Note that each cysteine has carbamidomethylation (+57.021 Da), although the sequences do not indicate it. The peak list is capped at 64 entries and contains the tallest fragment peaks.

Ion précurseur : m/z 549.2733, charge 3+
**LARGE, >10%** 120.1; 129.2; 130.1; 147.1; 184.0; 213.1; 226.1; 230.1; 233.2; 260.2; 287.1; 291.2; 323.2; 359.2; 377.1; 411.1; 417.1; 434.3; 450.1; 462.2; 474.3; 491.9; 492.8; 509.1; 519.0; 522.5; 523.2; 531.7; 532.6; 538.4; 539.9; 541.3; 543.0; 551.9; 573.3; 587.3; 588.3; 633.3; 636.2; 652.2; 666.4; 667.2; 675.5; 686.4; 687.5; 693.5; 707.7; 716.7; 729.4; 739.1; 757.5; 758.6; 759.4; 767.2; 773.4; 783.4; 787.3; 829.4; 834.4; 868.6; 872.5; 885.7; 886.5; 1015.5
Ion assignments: 260.2 (y3); 729.4 (b16^2); 783.4 (b9-18); 1015.5 (y11)
Best candidate: EASSQAGAVSVSTPNAGL
Confidence: 0.60

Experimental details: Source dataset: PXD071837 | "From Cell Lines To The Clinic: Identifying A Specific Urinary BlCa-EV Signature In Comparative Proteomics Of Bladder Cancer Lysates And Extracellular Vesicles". Species sampled: Homo sapiens. Proteins were digested with trypsin. Tandem mass spectra were obtained on Orbitrap Eclipse by means of HCD fragmentation. Fragment masses are of low resolution, good to about 0.5 m/z.